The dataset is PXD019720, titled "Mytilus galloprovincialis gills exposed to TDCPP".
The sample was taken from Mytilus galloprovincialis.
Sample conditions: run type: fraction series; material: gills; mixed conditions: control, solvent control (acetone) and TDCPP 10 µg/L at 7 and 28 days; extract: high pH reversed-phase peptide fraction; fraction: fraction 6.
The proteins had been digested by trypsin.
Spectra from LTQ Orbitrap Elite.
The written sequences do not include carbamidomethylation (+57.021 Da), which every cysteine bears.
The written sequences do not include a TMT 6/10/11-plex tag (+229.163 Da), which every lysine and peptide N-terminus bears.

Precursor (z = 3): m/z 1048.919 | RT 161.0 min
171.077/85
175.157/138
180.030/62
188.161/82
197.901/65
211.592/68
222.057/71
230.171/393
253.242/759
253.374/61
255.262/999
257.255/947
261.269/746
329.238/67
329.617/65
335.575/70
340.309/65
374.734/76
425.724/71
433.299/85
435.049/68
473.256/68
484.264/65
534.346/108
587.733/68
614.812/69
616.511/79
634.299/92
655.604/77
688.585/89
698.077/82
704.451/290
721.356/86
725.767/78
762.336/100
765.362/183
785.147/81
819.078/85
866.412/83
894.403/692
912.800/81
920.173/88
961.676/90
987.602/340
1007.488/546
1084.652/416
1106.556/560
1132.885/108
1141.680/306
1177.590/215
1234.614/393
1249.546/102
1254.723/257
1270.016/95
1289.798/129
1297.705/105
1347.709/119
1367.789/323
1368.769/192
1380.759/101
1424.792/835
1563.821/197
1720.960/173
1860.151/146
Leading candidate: unassigned
Precursor neutral mass: 3143.735 Da